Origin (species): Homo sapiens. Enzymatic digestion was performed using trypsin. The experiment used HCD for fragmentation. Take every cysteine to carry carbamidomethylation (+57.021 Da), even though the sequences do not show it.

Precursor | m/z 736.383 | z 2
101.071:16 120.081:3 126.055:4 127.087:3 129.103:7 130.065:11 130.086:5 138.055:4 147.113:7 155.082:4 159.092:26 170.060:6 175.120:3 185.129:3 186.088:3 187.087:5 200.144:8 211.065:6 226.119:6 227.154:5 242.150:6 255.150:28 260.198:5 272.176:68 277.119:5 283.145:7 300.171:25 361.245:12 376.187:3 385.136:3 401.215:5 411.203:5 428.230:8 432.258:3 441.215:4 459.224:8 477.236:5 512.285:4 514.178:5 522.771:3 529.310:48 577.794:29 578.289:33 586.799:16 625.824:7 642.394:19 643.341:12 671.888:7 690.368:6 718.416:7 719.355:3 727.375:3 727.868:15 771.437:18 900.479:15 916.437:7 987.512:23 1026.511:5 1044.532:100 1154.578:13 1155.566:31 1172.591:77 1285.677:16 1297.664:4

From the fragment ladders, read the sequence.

With m/z 736.383 and charge 2+, the precursor has a neutral mass of 1470.751 Da.

Stepping through the y ions from the C-terminus, beginning from water plus a proton (19.018):
y1 147.113: +128.095 = K
y3 432.258: +285.145 = a gap that could be E + R, or V + W
y4 529.310: +97.052 = P
y5 642.394: +113.084 = L/I
y6 771.437: +129.043 = E
y7 900.479: +129.042 = perhaps E
y8 987.512: +87.033 = S
y9 1044.532: +57.020 = G
y10 1172.591: +128.059 = Q
y11 1285.677: +113.086 = L/I
Whole peptide (MH+) minus the last y ion: 186.08 = W

b ladder, starting at 1.007 for a proton, read from the N-terminus:
b2 300.171: +299.164 = a gap that could be L/I + W
b3 428.230: +128.059 = Q

These steps get as far as WLQGS[129.042]ELP[285.145]K, leaving the gaps open. Each L may be isoleucine.

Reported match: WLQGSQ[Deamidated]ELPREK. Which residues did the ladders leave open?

Q[Deamidated] weighs 129.043, for the gap of 129.042.
RE weighs 285.144, for the gap of 285.145.
The peptide's calculated mass is 1470.747 Da.

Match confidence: near certain
Explained peaks:
m/z 147.113: y1 +K
m/z 432.258: y3 +RE
m/z 529.310: y4 +P
m/z 642.394: y5 +L
m/z 771.437: y6 +E
m/z 900.479: y7 +Q[Deamidated]
m/z 987.512: y8 +S
m/z 1044.532: y9 +G
m/z 522.771: y9^2
m/z 1172.591: y10 +Q
m/z 586.799: y10^2
m/z 1285.677: y11 +L
m/z 643.341: y11^2
m/z 300.171: b2 +WL
m/z 428.230: b3 +Q
m/z 129.103: y1-H2O
m/z 130.086: y1-NH3
m/z 512.285: y4-NH3
m/z 1154.578: y10-H2O
m/z 1155.566: y10-NH3
m/z 577.794: y10-H2O^2
m/z 578.289: y10-NH3^2
m/z 411.203: b3-NH3
m/z 272.176: a2
m/z 727.375: precursor-H2O^2
m/z 727.868: precursor-NH3^2
m/z 186.088: int. QG
m/z 242.150: int. LQ
m/z 101.071: imm Q
m/z 159.092: imm W